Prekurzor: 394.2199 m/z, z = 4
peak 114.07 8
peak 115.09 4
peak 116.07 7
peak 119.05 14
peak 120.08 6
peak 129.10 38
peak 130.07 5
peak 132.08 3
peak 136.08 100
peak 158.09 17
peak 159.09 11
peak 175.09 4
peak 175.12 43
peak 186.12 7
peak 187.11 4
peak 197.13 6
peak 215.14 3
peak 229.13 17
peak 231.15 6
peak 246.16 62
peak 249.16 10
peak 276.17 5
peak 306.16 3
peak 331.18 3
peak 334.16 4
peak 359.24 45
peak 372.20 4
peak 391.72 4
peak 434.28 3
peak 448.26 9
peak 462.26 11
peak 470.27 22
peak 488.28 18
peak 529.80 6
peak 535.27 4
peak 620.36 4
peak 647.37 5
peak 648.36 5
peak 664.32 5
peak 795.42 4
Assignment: KFWGKYLYEIAR
Confidence in the match: 99%
Runners-up: nothing close
Explained intensity: 69% | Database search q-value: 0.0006 | From protein: Albumin (ALB, P02769) | Order taken from the database: K1-F2, W3-K5, Y6-Y8
Ion assignments: 136.08 is imm Y, 246.16 is y_2+, 359.24 is y_3+, 175.12 is y_1+, 470.27 is y_4-H2O+, 488.28 is y_4+, 229.13 is y_2-NH3+, 158.09 is y_1-NH3+, 159.09 is imm W, 186.12 is internal GK, 120.08 is imm F, 276.17 is b_2+, 647.37 is b_5+, 334.16 is internal FW, 372.20 is internal WGK, 535.27 is internal WGKY, 306.16 is internal FW-CO

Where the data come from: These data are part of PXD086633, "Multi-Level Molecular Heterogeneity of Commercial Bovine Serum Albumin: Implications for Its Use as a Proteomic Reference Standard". The specimen is from Bos taurus. Sample conditions: material: commercial serum albumin preparation; commercial source: Sigma-Aldrich; extract: reduced, carbamidomethylated, trypsin digest. Proteins were subjected to digestion with trypsin. Measured on Q Exactive (HCD).